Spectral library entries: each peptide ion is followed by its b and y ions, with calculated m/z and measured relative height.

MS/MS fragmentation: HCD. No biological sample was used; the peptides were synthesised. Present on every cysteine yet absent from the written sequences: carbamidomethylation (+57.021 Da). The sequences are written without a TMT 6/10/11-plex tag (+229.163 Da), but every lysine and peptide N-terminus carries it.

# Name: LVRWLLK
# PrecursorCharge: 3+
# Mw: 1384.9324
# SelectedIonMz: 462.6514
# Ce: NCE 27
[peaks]
  245.18 = 8 [y2++]
  299.72 = 86 [b3++]
  343.25 = 9 [b1]
  376.28 = 79 [y1]
  392.76 = 13 [b4++]
  394.77 = 24 [y4++]
  442.32 = 11 [b2]
  489.36 = 100 [y2]
  505.84 = 23 [b6++]
  522.35 = 16 [y6++]
  602.44 = 17 [y3]
  788.52 = 19 [y4]
//

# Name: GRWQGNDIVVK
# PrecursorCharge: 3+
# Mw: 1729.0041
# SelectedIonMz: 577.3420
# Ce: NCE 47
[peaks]
  222.15 = 9 [b2++]
  287.19 = 3 [b1]
  315.19 = 1 [b3++]
  376.28 = 38 [y1]
  379.22 = 1 [b4++]
  407.73 = 2 [b5++]
  443.29 = 6 [b2]
  464.75 = 7 [b6++]
  475.34 = 32 [y2]
  522.26 = 100 [b7++]
  574.41 = 18 [y3]
  578.81 = 7 [b8++]
  628.34 = 3 [b9++]
  629.37 = 7 [b3]
  687.50 = 4 [y4]
  928.50 = 2 [b6]
  1043.52 = 18 [b7]
  1156.61 = 2 [b8]
  1255.67 = 1 [b9]
//

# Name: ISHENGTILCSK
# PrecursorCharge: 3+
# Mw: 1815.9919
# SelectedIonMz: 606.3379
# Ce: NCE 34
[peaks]
  284.18 = 10 [b3++]
  312.17 = 10 [y3++]
  343.25 = 4 [b1]
  348.70 = 19 [b4++]
  368.71 = 3 [y4++]
  376.28 = 24 [y1]
  405.72 = 32 [b5++]
  430.29 = 9 [b2]
  434.23 = 47 [b6++]
  463.31 = 57 [y2]
  484.75 = 63 [b7++]
  541.30 = 19 [b8++]
  567.35 = 18 [b3]
  597.84 = 9 [b9++]
  623.34 = 100 [y3]
  696.39 = 9 [b4]
  736.42 = 72 [y4]
  810.43 = 3 [b5]
  849.51 = 16 [y5]
  867.45 = 3 [b6]
  968.50 = 6 [b7]
  1007.58 = 3 [y7]
  1081.58 = 3 [b8]
  1121.62 = 3 [y8]
  1194.67 = 1 [b9]
//

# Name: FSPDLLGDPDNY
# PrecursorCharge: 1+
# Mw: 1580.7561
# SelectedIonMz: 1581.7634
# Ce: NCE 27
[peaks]
  377.24 = 2 [b1]
  464.27 = 5 [b2]
  508.20 = 2 [y4]
  676.35 = 15 [b4]
  789.43 = 7 [b5]
  902.52 = 18 [b6]
  959.54 = 6 [b7]
  1074.57 = 100 [b8]
  1118.50 = 7 [y10]
  1205.53 = 4 [y11]
  1286.65 = 16 [b10]
  1400.69 = 6 [b11]
//

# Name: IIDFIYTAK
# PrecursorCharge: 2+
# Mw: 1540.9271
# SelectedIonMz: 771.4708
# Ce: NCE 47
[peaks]
  343.25 = 72 [b1]
  376.28 = 33 [y1]
  447.31 = 18 [y2]
  456.34 = 17 [b2]
  548.36 = 12 [y3]
  571.37 = 100 [b3]
  711.42 = 9 [y4]
  718.43 = 19 [b4]
  824.51 = 1 [y5]
  831.52 = 5 [b5]
//

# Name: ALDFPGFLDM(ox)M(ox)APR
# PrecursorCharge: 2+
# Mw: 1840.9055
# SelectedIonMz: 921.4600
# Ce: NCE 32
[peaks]
  272.17 = 9 [y2]
  301.21 = 23 [b1]
  343.21 = 6 [y3]
  414.29 = 14 [b2]
  529.32 = 100 [b3]
  637.28 = 9 [y5]
  676.39 = 31 [b4]
  830.46 = 6 [b6]
  977.53 = 6 [b7]
  1090.61 = 6 [b8]
  1166.53 = 6 [y10]
  1205.64 = 20 [b9]
  1313.60 = 6 [y11]
//

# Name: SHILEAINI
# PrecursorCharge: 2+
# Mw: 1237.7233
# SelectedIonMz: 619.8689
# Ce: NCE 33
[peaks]
  132.10 = 1 [y1]
  246.14 = 13 [y2]
  340.72 = 13 [b4++]
  359.23 = 2 [y3]
  405.24 = 59 [b5++]
  440.76 = 100 [b6++]
  454.26 = 12 [b2]
  497.30 = 5 [b7++]
  554.32 = 6 [b8++]
  567.35 = 16 [b3]
  680.43 = 9 [b4]
  809.47 = 10 [b5]
  880.51 = 20 [b6]
  993.59 = 8 [b7]
  1107.64 = 1 [b8]
//

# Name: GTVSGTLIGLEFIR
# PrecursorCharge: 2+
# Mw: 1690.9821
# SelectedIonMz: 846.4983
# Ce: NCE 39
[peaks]
  175.12 = 100 [y1]
  287.19 = 27 [b1]
  388.24 = 44 [b2]
  435.27 = 52 [y3]
  487.31 = 40 [b3]
  574.34 = 20 [b4]
  631.36 = 30 [b5]
  732.41 = 40 [b6]
  734.42 = 30 [y6]
  845.49 = 75 [b7]
  958.58 = 31 [b8]
  960.59 = 16 [y8]
  1015.60 = 45 [b9]
  1118.66 = 18 [y10]
  1128.68 = 18 [b10]
  1205.69 = 39 [y11]
  1257.73 = 26 [b11]
  1304.76 = 20 [y12]
//

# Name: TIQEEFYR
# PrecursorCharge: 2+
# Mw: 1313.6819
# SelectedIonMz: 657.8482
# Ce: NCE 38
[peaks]
  175.12 = 100 [y1]
  331.22 = 55 [b1]
  338.18 = 16 [y2]
  444.30 = 43 [b2]
  485.25 = 49 [y3]
  572.36 = 47 [b3]
  614.29 = 38 [y4]
  701.40 = 59 [b4]
  743.34 = 11 [y5]
  830.45 = 93 [b5]
  871.39 = 19 [y6]
  977.51 = 40 [b6]
  984.48 = 27 [y7]
  1140.58 = 17 [b7]
//

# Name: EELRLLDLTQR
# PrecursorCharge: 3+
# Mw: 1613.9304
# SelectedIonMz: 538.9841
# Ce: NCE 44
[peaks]
  175.12 = 55 [y1]
  303.18 = 7 [y2]
  359.21 = 25 [b1]
  379.22 = 26 [b4++]
  404.23 = 12 [y3]
  435.77 = 5 [b5++]
  488.26 = 52 [b2]
  492.31 = 7 [b6++]
  507.81 = 2 [y8++]
  517.31 = 57 [y4]
  549.82 = 100 [b7++]
  564.35 = 20 [y9++]
  601.34 = 14 [b3]
  606.36 = 9 [b8++]
  628.87 = 4 [y10++]
  632.34 = 24 [y5]
  656.89 = 3 [b9++]
  720.92 = 5 [b10++]
  745.42 = 15 [y6]
  858.50 = 11 [y7]
  870.52 = 2 [b5]
  1098.64 = 1 [b7]
//

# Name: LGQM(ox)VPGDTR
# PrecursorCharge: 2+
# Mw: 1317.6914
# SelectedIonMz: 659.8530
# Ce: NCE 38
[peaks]
  175.12 = 7 [y1]
  276.17 = 100 [y2]
  343.25 = 7 [b1]
  400.28 = 3 [b2]
  528.33 = 5 [b3]
  545.27 = 3 [y5]
  675.37 = 2 [b4]
  774.44 = 1 [b5]
  1043.54 = 2 [b8]
//

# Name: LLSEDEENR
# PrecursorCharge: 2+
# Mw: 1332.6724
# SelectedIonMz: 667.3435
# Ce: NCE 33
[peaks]
  175.12 = 43 [y1]
  289.16 = 100 [y2]
  343.25 = 65 [b1]
  418.20 = 26 [y3]
  456.34 = 35 [b2]
  543.37 = 13 [b3]
  547.25 = 90 [y4]
  662.27 = 17 [y5]
  672.41 = 23 [b4]
  787.44 = 73 [b5]
  791.32 = 5 [y6]
  878.35 = 21 [y7]
  916.48 = 24 [b6]
  991.43 = 28 [y8]
  1045.53 = 29 [b7]
  1159.57 = 11 [b8]
//

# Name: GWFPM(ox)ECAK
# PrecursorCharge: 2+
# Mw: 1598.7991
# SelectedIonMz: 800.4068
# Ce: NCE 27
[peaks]
  287.19 = 17 [b1]
  376.28 = 22 [y1]
  447.31 = 6 [y2]
  473.27 = 51 [b2]
  490.74 = 9 [y6++]
  564.27 = 5 [y7++]
  607.34 = 19 [y3]
  620.34 = 100 [b3]
  736.39 = 7 [y4]
  980.47 = 45 [y6]
  993.47 = 4 [b6]
  1127.54 = 10 [y7]
  1153.50 = 3 [b7]
  1224.54 = 4 [b8]
//

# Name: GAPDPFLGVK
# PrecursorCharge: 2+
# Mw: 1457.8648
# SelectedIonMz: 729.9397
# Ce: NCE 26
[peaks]
  287.19 = 4 [b1]
  358.23 = 29 [b2]
  376.28 = 14 [y1]
  445.29 = 2 [y6++]
  475.34 = 3 [y2]
  532.37 = 13 [y3]
  551.33 = 2 [y8++]
  570.31 = 100 [b4]
  586.85 = 2 [y9++]
  645.45 = 5 [y4]
  814.43 = 4 [b6]
  889.57 = 92 [y6]
  927.51 = 6 [b7]
  984.54 = 4 [b8]
  1004.60 = 1 [y7]
  1083.60 = 6 [b9]
  1101.65 = 21 [y8]
  1172.69 = 2 [y9]
//